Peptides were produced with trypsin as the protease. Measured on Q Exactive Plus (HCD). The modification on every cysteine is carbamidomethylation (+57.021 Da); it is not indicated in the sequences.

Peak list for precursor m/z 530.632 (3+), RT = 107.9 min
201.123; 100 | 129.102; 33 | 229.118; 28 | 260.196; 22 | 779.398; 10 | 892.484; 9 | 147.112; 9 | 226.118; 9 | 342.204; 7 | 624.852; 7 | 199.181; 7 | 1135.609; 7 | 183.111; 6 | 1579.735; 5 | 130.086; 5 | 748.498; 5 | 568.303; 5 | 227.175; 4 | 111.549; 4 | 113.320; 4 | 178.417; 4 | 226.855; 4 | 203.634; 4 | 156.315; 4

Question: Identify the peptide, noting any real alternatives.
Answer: {"DLLIDKLSSMVDIK": "99%"}

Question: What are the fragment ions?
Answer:
y1-H2O: 129.102
y1-NH3: 130.086
y1: 147.112
int. LL-CO: 199.181
a2: 201.123
int. LL: 227.175
b2: 229.118
y2: 260.196
b3: 342.204
y10^2+: 568.303
y11^2+: 624.852
y7: 779.398
y8: 892.484
y10: 1135.609

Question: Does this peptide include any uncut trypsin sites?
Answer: The sequence shows 1: after K6.